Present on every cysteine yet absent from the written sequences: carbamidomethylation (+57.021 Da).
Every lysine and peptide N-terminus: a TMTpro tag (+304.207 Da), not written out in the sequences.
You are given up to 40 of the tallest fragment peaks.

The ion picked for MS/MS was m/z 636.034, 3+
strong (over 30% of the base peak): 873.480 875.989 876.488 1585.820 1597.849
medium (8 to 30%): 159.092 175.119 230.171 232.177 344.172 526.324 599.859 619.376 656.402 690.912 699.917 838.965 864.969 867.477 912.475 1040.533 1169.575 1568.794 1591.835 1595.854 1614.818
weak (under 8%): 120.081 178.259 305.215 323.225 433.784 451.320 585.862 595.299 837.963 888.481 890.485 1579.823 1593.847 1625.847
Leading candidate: KEQGFLSFWR [very strong, 99%]
Chemical formula: C78[13C]14H138N18[15N]4O21
Calculated monoisotopic mass: 1905.0758 Da
Matched intensity: 27%
From protein: ADP/ATP translocase 1 (Slc25a4, P48962)
Position in protein: 63-72
Specificity: one end was not made by the enzyme
Stretches of unproven order: F8-W9
Fragment annotation:
175.119: y1
595.299: y4
912.475: y7
1040.533: y8
1169.575: y9
433.784: b2++
526.324: b4++
599.859: b5++
656.402: b6++
699.917: b7++
344.172: y2-NH3
690.912: b7-H2O++
120.081: imm F
159.092: imm W
305.215: whole tag

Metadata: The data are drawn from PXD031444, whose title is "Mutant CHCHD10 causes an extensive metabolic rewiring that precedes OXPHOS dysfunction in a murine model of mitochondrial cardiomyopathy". Sample species: Mus musculus. Cleavage enzyme: trypsin. MS2 spectra: HCD, acquired on Orbitrap Fusion Lumos.